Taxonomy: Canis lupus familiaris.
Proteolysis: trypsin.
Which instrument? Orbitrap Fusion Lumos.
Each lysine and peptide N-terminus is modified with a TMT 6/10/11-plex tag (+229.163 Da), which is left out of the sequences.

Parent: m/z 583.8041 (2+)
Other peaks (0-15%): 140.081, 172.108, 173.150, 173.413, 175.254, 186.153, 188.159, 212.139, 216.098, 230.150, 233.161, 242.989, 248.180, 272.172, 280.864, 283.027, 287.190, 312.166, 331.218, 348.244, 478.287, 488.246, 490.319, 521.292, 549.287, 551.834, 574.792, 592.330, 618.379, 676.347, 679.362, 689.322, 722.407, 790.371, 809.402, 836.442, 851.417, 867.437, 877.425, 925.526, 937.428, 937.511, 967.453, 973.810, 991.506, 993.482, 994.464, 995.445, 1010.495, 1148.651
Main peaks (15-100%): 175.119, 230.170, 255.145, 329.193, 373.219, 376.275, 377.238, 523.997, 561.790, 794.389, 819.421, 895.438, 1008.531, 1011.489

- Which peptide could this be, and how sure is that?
  FTNSDTPR [very strong]

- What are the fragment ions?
  175.119 y(1), 272.172 y(2), 373.219 y(3), 488.246 y(4), 689.322 y(6), 790.371 y(7), 377.238 b(1), 478.287 b(2), 592.330 b(3), 679.362 b(4), 794.389 b(5), 895.438 b(6), 255.145 y(2)-NH3, 877.425 b(6)-H2O, 867.437 a(6), 230.170 tag ion

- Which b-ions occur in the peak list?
  b1, b2, b3, b4, b5 and b6.

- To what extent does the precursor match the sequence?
  The mass error is +0.5 ppm, as the calculated m/z is 583.8038.